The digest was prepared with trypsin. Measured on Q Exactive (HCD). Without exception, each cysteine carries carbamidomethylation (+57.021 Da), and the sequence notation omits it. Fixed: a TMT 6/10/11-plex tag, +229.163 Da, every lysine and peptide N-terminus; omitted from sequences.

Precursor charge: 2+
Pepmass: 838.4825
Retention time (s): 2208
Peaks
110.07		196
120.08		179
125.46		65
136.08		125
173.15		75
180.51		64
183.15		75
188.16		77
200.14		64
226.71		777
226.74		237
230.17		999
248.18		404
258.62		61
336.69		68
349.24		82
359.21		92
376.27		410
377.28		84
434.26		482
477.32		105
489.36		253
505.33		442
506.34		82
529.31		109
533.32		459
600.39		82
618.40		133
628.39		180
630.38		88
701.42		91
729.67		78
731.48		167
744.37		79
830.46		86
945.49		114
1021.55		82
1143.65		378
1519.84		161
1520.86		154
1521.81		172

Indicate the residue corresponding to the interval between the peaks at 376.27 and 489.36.
For a gap of 113.09, the match is leucine or isoleucine (L/I), with residue mass 113.08.

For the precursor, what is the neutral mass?
1674.950 Da, where the mass equals 2 times (m/z − 1.00728).

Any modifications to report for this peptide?
Nope.

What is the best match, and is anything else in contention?
FGVPAEDLELK
Probability correct: 99%

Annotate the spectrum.
120.08 → imm. F
230.17 → whole tag
349.24 → a1
376.27 → y1
434.26 → b2
489.36 → y2
505.33 → a3
506.34 → a3 isotope
533.32 → b3
600.39 → y3-H2O
618.40 → y3
630.38 → b4
701.42 → b5
731.48 → y4
830.46 → b6
945.49 → b7
1143.65 → y8

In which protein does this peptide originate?
Probable RNA 3'-terminal phosphate cyclase-like protein (At5g22100, Q9C578), residues 141 to 151; it is shared, with other genes numbering 1.

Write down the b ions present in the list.
b2, b3, b4, b5, b6 and b7.